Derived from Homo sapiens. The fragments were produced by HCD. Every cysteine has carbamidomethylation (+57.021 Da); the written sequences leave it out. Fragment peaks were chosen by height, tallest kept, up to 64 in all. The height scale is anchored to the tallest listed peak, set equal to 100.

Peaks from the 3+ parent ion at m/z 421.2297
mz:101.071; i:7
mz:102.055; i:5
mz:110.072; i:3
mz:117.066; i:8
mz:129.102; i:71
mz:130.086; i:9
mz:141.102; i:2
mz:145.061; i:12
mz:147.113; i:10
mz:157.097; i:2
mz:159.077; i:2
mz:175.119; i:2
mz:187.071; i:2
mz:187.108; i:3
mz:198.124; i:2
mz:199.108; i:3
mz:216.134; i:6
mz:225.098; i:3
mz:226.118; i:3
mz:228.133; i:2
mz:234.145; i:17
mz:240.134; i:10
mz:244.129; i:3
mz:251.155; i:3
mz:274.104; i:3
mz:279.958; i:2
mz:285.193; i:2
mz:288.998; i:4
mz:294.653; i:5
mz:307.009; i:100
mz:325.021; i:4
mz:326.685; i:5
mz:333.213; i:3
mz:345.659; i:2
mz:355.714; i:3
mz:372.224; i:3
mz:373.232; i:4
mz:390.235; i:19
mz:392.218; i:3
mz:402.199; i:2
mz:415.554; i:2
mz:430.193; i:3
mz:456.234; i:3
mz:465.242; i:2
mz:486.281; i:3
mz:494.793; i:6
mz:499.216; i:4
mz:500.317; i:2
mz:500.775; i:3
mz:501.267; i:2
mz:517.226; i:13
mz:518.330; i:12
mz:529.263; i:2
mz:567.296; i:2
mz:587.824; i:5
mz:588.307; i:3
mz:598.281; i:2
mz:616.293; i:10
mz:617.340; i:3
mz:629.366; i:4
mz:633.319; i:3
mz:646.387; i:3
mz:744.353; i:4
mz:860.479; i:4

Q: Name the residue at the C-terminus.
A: Lysine [K].

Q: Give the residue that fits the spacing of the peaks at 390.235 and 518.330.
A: The difference is 128.095, which corresponds to lysine (K), residue mass 128.095.

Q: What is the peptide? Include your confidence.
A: SGEKDVQKGVSK, probability 99%

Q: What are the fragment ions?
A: {"101.071": "immonium Q", "102.055": "immonium E", "117.066": "a2", "129.102": "y1-H2O", "130.086": "y1-NH3", "145.061": "b2", "147.113": "y1", "187.108": "y4-NH3^2", "216.134": "y2-H2O", "226.118": "int. GVS-H2O", "234.145": "y2", "244.129": "int. GVS", "251.155": "y5-NH3^2", "274.104": "b3", "285.193": "int. KGV", "333.213": "y3", "372.224": "y4-H2O", "373.232": "y7^2", "390.235": "y4", "392.218": "y11^3", "402.199": "b4", "415.554": "p-NH3^3", "430.193": "int. GEKD", "456.234": "b9-H2O^2", "465.242": "b9^2", "486.281": "y9-NH3^2", "494.793": "y9^2", "499.216": "b5-H2O", "500.317": "y5-H2O", "517.226": "b5", "518.330": "y5", "587.824": "y11^2", "598.281": "b6-H2O", "616.293": "b6", "629.366": "y6-NH3", "646.387": "y6", "744.353": "b7", "860.479": "y8"}